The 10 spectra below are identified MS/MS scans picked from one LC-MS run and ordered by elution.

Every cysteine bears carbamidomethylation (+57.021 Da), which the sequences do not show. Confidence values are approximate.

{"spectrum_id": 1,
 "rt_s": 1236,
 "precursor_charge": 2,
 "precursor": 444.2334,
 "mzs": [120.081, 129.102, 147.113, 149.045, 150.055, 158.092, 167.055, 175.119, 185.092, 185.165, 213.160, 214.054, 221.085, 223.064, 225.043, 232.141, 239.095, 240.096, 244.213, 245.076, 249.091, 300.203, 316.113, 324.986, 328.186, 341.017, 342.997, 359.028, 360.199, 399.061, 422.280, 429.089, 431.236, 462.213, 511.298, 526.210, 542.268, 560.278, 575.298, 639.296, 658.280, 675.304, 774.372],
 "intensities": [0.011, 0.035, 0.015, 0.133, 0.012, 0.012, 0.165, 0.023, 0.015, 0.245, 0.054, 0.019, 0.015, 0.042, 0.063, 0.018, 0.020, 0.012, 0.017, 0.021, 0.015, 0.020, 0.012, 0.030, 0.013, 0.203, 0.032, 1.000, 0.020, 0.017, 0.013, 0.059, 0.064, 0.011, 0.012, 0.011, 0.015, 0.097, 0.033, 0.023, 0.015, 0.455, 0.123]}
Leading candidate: IVDEAQGR, probability 99%
Modified residues: none | Calculated mass: 886.4508 Da | Mass error: +1.6 ppm | Bond coverage: 7 of 7 | Order not shown by the fragments: none
Peak assignments: 675.30 y6; 185.17 a2; 774.37 y7; 560.28 y5; 431.24 y4; 213.16 b2; 639.30 b6-NH3; 175.12 y1; 360.20 y3; 232.14 y2; 542.27 y5-H2O; 658.28 y6-NH3; 328.19 b3; 316.11 internal-DEA; 158.09 y1-NH3

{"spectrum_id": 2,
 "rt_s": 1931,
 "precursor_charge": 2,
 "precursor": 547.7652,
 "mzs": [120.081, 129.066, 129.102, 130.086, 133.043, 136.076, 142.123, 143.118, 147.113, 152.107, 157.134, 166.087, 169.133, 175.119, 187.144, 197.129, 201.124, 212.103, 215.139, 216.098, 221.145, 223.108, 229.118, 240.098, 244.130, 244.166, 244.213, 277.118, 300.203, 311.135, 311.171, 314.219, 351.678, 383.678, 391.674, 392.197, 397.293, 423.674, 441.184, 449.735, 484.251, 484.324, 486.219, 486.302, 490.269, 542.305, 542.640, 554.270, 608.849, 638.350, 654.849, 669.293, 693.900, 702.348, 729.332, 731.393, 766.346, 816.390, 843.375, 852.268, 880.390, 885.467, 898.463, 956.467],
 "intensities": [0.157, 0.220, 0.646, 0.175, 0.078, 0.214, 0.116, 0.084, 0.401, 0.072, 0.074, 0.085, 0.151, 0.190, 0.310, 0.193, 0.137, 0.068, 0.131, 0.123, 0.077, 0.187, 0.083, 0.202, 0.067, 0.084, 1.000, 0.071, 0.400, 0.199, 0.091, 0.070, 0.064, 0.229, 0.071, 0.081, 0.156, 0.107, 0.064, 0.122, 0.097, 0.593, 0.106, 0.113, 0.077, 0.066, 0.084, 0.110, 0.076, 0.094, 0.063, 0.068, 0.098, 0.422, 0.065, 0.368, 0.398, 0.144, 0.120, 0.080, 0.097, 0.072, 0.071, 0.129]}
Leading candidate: LTNPDIM[Oxidation]M[Oxidation]K, probability 99%
Modified residues: oxidation on M7 and oxidation on M8 | Calculated mass: 1093.5148 Da | Mass error: +1.0 ppm | Bond coverage: 6 of 8 | Order not shown by the fragments: L1-T2
Peak assignments: 129.10 y1-H2O; 702.35 y6-CH4SO; 147.11 y1; 766.35 y6; 187.14 a2; 383.68 y6²⁺; 197.13 b2-H2O; 130.09 y1-NH3; 816.39 y7-CH4SO; 215.14 b2; 554.27 y4; 880.39 y7; 311.17 b3-H2O; 490.27 y4-CH4SO; 669.29 y5; 441.18 y3; 351.68 y6-CH4SO²⁺

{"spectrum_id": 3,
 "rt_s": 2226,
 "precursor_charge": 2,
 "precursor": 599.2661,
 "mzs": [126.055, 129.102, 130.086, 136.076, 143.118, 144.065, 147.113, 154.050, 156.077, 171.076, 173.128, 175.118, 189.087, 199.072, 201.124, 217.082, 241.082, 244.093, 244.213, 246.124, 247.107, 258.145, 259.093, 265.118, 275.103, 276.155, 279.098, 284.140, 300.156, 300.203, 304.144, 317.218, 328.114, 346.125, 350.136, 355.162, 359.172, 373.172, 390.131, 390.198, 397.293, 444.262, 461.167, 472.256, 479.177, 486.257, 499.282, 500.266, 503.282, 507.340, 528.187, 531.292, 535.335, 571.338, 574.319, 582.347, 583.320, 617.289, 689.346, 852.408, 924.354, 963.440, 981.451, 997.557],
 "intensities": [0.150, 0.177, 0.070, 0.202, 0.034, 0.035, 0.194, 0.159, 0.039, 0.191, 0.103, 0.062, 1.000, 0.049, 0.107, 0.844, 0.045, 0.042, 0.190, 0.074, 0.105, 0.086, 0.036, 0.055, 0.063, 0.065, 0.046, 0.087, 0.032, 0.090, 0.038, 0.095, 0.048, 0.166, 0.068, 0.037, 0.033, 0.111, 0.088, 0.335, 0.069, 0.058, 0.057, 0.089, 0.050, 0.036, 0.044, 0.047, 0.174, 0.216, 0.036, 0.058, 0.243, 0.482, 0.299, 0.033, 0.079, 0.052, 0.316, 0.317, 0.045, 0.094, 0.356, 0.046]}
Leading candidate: SEEYDALNEK, probability 99%
Modified residues: none | Calculated mass: 1196.5197 Da | Mass error: -1.7 ppm | Bond coverage: 8 of 9 | Order not shown by the fragments: S1-E2
Peak assignments: 189.09 a2; 217.08 b2; 981.45 y8; 390.20 y3; 852.41 y7; 689.35 y6; 574.32 y5; 136.08 imm(Y); 147.11 y1; 129.10 y1-H2O; 503.28 y4; 346.13 b3; 373.17 y3-NH3; 963.44 y8-H2O; 258.15 y2-H2O; 130.09 y1-NH3; 350.14 internal-YDA; 276.16 y2; 479.18 internal-EYDA; 199.07 b2-H2O; 328.11 b3-H2O; 279.10 internal-YD; 241.08 internal-EE-H2O; 244.09 internal-NE; 259.09 internal-EE; 486.26 y4-NH3; 300.16 internal-DAL

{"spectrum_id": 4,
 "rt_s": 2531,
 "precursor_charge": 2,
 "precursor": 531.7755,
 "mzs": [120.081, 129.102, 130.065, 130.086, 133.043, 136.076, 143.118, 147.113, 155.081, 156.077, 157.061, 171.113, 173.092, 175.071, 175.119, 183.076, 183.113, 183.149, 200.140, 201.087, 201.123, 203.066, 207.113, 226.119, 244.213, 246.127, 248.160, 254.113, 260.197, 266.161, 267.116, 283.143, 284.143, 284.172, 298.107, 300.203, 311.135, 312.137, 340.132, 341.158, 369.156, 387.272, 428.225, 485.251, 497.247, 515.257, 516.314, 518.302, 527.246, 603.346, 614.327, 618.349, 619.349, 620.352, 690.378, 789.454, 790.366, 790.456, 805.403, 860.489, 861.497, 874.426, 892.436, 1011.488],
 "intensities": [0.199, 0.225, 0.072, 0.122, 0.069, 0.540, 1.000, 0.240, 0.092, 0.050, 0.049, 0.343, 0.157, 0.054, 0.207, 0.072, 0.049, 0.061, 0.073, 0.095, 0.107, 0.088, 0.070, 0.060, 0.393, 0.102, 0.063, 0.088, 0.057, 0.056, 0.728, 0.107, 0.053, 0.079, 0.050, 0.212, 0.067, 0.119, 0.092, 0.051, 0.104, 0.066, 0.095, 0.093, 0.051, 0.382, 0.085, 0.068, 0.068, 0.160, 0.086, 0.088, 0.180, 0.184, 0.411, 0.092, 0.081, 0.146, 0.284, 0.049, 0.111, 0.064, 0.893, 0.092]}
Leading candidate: GLSDSSELVR, probability 99%
Modified residues: none | Calculated mass: 1061.5353 Da | Mass error: +1.1 ppm | Bond coverage: 7 of 9 | Order not shown by the fragments: G1-L2, L8-V9
Peak assignments: 143.12 a2; 892.44 y8; 690.38 y6; 171.11 b2; 805.40 y7; 175.12 y1; 603.35 y5; 516.31 y4; 387.27 y3; 874.43 y8-H2O

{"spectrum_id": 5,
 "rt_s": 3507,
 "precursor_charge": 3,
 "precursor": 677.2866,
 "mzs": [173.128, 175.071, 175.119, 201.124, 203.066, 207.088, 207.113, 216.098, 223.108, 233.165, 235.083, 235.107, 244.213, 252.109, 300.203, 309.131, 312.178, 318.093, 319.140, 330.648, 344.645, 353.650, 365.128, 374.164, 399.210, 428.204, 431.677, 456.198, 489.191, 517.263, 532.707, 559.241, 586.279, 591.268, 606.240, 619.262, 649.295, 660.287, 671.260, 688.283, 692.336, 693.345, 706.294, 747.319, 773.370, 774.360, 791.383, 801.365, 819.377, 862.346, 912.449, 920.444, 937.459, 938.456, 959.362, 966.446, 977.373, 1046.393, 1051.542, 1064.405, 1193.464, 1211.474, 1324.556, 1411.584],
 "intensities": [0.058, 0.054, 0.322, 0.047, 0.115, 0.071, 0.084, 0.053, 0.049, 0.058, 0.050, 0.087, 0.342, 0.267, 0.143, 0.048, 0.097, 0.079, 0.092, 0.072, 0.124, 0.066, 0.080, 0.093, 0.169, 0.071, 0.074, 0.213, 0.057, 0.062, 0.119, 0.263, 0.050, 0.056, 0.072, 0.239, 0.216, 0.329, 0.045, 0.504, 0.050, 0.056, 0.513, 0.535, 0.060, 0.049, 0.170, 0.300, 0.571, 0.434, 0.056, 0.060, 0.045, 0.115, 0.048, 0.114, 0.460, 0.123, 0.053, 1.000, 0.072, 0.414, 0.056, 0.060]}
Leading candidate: HNGFYSLFSDDSTCSHR, probability 99%
Modified residues: only the fixed ones | Calculated mass: 2028.8384 Da | Mass error: -0.2 ppm | Bond coverage: 15 of 16 | Order not shown by the fragments: H1-N2
Peak assignments: 1064.41 y9; 819.38 b7; 747.32 y6; 706.29 b6; 688.28 b6-H2O; 977.37 y8; 862.35 y7; 1211.47 y10; 660.29 y5; 175.12 y1; 801.37 b7-H2O; 252.11 b2; 559.24 y4; 619.26 b5; 456.20 b4; 791.38 a7; 399.21 y3; 344.65 b6-H2O²⁺; 1046.39 y9-H2O; 532.71 y9²⁺; 938.46 a8; 203.07 internal-SD; 966.45 b8; 312.18 y2; 374.16 y6²⁺; 319.14 internal-NGF; 235.11 internal-FS; 207.11 internal-FS-CO; 318.09 internal-SDD; 431.68 y7²⁺; 1193.46 y10-H2O; 330.65 y5²⁺; 606.24 y10²⁺; 428.20 a4; 353.65 b6²⁺; 1411.58 y12; 173.13 internal-SL-CO; 489.19 y8²⁺; 591.27 a5; 1324.56 y11; 175.07 internal-SD-CO; 235.08 b2-NH3; 309.13 b3; 959.36 y8-H2O; 201.12 internal-SL

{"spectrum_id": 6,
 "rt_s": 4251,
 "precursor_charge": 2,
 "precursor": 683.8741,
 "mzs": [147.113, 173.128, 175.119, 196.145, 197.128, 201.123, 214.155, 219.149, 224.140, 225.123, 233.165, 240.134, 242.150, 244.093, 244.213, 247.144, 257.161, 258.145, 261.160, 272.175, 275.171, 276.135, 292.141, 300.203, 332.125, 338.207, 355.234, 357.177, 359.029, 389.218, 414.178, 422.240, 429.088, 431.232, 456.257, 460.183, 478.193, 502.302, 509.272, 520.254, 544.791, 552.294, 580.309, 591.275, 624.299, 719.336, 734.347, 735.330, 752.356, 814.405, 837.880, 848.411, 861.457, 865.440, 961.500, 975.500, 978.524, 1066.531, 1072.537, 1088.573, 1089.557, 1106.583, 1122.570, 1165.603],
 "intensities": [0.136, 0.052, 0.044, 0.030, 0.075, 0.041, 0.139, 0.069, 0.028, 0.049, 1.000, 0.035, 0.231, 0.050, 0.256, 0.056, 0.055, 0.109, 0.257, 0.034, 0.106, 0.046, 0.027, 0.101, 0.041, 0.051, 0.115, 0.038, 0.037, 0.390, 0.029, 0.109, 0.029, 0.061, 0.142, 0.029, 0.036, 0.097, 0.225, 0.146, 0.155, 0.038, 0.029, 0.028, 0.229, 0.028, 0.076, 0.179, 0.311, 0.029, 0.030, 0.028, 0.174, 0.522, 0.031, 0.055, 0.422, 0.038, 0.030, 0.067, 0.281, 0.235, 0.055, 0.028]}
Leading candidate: FIQLLQDSFQK, probability 99%
Modified residues: none | Calculated mass: 1365.7293 Da | Mass error: +3.2 ppm | Bond coverage: 9 of 10 | Order not shown by the fragments: F1-I2
Peak assignments: 233.17 a2; 865.44 y7; 978.52 y8; 389.22 b3; 752.36 y6; 1089.56 y9-NH3; 261.16 b2; 1106.58 y9; 242.15 internal-IQ; 624.30 y5; 509.27 y4; 735.33 y6-NH3; 544.79 y9-H2O²⁺; 214.16 internal-IQ-CO; 147.11 y1; 355.23 internal-IQL; 258.15 y2-NH3; 422.24 y3; 275.17 y2; 502.30 b4; 734.35 y6-H2O; 1088.57 y9-H2O; 257.16 y2-H2O; 244.09 internal-QD; 276.14 internal-FQ; 357.18 internal-LQD; 478.19 internal-QDSF; 961.50 y8-NH3; 848.41 y7-NH3

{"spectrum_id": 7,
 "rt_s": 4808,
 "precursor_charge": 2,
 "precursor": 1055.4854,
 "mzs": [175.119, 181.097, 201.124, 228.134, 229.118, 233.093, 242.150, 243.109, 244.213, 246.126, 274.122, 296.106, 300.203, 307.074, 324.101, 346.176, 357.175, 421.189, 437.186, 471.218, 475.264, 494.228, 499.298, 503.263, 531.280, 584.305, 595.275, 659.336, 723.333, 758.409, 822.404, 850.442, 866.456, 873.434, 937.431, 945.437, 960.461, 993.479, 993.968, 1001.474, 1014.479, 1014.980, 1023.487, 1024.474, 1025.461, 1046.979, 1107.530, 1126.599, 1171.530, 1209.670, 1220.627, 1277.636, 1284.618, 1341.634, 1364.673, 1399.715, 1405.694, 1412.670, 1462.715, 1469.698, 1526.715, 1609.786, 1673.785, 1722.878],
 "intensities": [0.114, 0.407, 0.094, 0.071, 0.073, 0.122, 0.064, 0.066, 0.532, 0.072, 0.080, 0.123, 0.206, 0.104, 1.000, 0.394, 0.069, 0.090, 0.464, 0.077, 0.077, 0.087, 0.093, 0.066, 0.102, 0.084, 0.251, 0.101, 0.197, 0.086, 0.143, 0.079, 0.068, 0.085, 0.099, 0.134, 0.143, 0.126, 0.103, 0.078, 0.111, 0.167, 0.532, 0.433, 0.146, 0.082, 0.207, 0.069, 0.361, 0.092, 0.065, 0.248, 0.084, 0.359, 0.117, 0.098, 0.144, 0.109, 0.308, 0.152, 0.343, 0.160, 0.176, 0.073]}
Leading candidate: YCLFGGAGLFSDVQTM[Oxidation]AEK, probability 99%
Modified residues: oxidation on M16 | Calculated mass: 2108.9547 Da | Mass error: +0.7 ppm | Bond coverage: 13 of 18 | Order not shown by the fragments: Y1-C2, F10-S11, M16-K19
Peak assignments: 324.10 b2; 1023.49 precursor-CH4SO²⁺; 437.19 b3; 1171.53 y10; 1341.63 y12; 1526.72 y15; 1462.72 y15-CH4SO; 595.28 y5; 1277.64 y12-CH4SO; 1107.53 y10-CH4SO; 723.33 y6; 1673.79 y16; 1609.79 y16-CH4SO; 1469.70 y14; 1405.69 y14-CH4SO; 822.40 y7; 960.46 y9-CH4SO; 296.11 a2; 1412.67 y13; 531.28 y5-CH4SO; 659.34 y6-CH4SO; 937.43 y8; 421.19 internal-CLF; 494.23 y4; 758.41 y7-CH4SO; 873.43 y8-CH4SO; 1284.62 y11; 1046.98 precursor-NH3²⁺; 274.12 internal-CL; 1722.88 y17-CH4SO; 246.13 internal-CL-CO; 228.13 internal-VQ; 243.11 internal-GGAG; 242.15 internal-AGL

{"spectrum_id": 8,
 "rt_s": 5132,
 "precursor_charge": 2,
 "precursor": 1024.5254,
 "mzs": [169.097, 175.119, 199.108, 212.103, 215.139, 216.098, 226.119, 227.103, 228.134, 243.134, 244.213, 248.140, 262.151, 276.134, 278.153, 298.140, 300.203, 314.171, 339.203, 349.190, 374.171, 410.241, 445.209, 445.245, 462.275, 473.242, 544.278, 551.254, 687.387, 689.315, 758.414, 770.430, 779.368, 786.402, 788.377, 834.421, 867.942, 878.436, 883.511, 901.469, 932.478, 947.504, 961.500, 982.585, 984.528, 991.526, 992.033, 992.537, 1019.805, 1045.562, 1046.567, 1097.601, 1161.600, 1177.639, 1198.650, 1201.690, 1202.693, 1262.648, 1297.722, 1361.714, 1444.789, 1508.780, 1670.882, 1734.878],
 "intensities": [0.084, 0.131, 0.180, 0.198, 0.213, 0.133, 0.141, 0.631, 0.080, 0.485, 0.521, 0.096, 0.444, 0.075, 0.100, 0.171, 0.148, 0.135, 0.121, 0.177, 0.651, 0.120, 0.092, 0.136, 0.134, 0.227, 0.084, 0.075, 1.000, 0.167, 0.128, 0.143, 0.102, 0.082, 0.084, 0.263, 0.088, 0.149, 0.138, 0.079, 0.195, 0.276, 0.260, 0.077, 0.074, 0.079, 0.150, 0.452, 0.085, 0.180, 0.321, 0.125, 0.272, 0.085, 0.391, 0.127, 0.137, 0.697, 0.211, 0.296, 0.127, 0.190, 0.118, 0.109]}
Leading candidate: IEAPEFVTDVLM[Oxidation]PQLAMK, probability 99%
Modified residues: oxidation on M12 | Calculated mass: 2047.0370 Da | Mass error: -0.4 ppm | Bond coverage: 13 of 17 | Order not shown by the fragments: I1-E2, P4-E5, P13-Q14, M17-K18
Peak assignments: 687.39 y6; 1262.65 y11; 374.17 internal-PEF; 243.13 b2; 1198.65 y11-CH4SO; 1046.57 y9; 1361.71 y12; 947.50 y8; 1161.60 y10; 834.42 y7; 473.24 internal-PEFV; 215.14 a2; 1297.72 y12-CH4SO; 1508.78 y13; 349.19 y3; 298.14 internal-EAP; 689.32 internal-PEFVTD; 883.51 y8-CH4SO; 445.25 y4-NH3; 314.17 b3; 462.28 y4; 1444.79 y13-CH4SO; 1097.60 y10-CH4SO; 339.20 internal-PQL; 410.24 internal-PQLA; 1670.88 y15-CH4SO; 1734.88 y15; 278.15 y2; 445.21 internal-APEF; 867.94 y15²⁺; 786.40 b7

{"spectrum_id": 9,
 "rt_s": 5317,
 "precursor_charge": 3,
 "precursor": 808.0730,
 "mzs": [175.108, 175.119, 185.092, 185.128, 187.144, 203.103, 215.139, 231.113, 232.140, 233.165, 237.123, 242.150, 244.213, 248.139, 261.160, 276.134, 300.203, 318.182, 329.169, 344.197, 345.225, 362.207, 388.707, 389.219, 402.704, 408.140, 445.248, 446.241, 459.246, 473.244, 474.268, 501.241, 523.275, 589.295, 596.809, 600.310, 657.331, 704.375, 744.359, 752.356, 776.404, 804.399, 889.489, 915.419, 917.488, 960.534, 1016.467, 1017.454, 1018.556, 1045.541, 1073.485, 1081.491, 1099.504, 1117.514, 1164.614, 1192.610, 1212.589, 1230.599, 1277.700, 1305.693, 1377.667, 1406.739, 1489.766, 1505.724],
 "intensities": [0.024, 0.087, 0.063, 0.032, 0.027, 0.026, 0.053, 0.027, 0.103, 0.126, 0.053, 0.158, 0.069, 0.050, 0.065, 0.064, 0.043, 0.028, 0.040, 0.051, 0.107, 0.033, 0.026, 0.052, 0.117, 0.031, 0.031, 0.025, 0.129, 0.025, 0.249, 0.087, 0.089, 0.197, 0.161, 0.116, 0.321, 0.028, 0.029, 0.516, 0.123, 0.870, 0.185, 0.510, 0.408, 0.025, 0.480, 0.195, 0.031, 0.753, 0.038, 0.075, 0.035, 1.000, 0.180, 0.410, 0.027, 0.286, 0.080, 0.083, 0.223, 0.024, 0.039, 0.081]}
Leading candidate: RTNEVGFIQFITTYYDELGR, probability 99%
Modified residues: none | Calculated mass: 2421.1965 Da | Mass error: +0.3 ppm | Bond coverage: 16 of 19 | Order not shown by the fragments: R1-E4
Peak assignments: 1117.51 y9; 804.40 b7; 1045.54 b9; 752.36 y6; 915.42 y7; 1016.47 y8; 1192.61 b10; 917.49 b8; 657.33 b6; 1230.60 y10; 474.27 y4; 1377.67 y11; 589.30 y5; 889.49 a8; 1164.61 a10; 596.81 b10²⁺; 242.15 internal-IQ; 459.25 b8²⁺; 233.17 internal-FI-CO; 776.40 a7; 402.70 b7²⁺; 600.31 b5; 345.23 y3; 232.14 y2; 523.28 b9²⁺; 501.24 b4; 175.12 y1; 1305.69 b11; 1505.72 y12; 1277.70 a11; 261.16 internal-FI; 276.13 internal-QF; 185.09 internal-TT-H2O; 215.14 internal-IT; 389.22 internal-FIQ; 344.20 internal-FIT-H2O; 248.14 internal-QF-CO; 329.17 b6²⁺; 1489.77 b13-H2O; 1099.50 y9-H2O; 362.21 internal-FIT; 408.14 internal-YDE; 744.36 y12-H2O²⁺; 318.18 internal-GFI; 187.14 internal-IT-CO; 1212.59 y10-H2O; 203.10 internal-TT; 446.24 internal-GFIQ; 473.24 a4; 175.11 internal-TT-CO; 1406.74 b12

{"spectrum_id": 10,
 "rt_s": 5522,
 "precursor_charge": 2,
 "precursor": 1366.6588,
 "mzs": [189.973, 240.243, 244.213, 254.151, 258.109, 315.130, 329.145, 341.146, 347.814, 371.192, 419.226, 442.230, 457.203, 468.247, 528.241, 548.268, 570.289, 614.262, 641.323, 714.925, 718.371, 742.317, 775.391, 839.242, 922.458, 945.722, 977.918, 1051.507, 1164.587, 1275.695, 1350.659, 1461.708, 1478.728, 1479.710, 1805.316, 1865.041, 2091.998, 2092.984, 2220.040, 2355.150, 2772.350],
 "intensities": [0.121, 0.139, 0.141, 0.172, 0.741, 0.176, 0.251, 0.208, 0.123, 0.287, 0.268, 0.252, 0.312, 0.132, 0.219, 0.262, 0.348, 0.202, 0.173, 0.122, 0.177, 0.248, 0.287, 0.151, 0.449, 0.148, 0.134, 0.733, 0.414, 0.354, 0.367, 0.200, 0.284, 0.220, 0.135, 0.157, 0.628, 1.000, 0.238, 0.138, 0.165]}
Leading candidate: DAAIAAGAPENCIQWIEFGGIEASNK, probability 99%
Modified residues: only the fixed ones | Calculated mass: 2731.2912 Da | Mass error: +4.3 ppm | Bond coverage: 15 of 25 | Order not shown by the fragments: D1-A3, P9-I13, G20-I21, A23-K26
Peak assignments: 2092.98 y18 M+1; 258.11 b3; 1051.51 y10; 2092.00 y18; 922.46 y9; 1164.59 y11; 1350.66 y12; 570.29 b7; 775.39 y8; 371.19 b4; 1478.73 y13; 419.23 y4; 548.27 y5; 442.23 b5; 742.32 internal-PENCIQ; 2220.04 y20; 341.15 internal-PEN; 614.26 internal-PENCI; 1461.71 y13-NH3; 718.37 y7; 641.32 b8

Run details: The sample material stems from Entamoeba histolytica HM-1:IMSS. Conditions of this sample: strain: HM-1:IMSS; material: trophozoites; genotype: empty vector (pEhEx-HA mock); treatment: DSP crosslinking; medium: BIS medium; extract: anti-HA co-immunoprecipitation eluate. Digestion: trypsin. Run on Orbitrap Fusion Lumos.